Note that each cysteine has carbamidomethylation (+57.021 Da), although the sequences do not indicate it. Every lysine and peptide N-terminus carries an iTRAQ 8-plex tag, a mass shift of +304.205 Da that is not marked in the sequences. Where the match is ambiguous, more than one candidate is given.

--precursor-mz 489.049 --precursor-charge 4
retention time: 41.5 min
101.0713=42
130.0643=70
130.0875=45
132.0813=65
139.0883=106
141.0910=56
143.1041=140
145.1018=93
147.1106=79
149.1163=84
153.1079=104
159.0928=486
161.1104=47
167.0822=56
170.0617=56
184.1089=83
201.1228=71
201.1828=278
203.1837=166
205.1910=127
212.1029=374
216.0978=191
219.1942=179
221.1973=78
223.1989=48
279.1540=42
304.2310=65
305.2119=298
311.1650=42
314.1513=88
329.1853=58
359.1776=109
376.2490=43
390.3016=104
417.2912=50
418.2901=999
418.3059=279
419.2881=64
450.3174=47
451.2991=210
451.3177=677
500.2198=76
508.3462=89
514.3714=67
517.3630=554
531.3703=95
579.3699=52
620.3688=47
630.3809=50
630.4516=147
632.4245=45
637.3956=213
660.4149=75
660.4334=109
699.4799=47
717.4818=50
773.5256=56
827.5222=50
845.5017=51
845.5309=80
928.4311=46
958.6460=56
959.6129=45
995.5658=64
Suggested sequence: LVLSQLPNFWK
Confidence: 99%
Could also be: none found
Mods: only the fixed ones
Chemical formula: C80[13C]14H149N21[15N]2O21
Intensity explained: 54%
Bonds covered: 8 of 10
Source protein: Exocyst complex component 2 (EXOC2, A0ABI8A8Z5)
Position in protein: 458-468
Taxon: Felis catus
Annotated peaks: imm(Q) 101.0713; imm(W) 159.0928; internal PN-CO 184.1089; internal LS 201.1228; internal PN 212.1029; internal SQ 216.0978; whole tag 305.2119; a1 390.3016; b1 418.2901; y1 451.3177; b2 517.3630; y2-NH3 620.3688; b3 630.4516; y2 637.3956; b4-H2O 699.4799; b4 717.4818; b5-H2O 827.5222; b5 845.5309; y5 995.5658

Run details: The sample under study is from Felis catus. Sample details: time: 7 days post-infection. The proteins had been digested by trypsin. Analysis was carried out on TripleTOF 5600.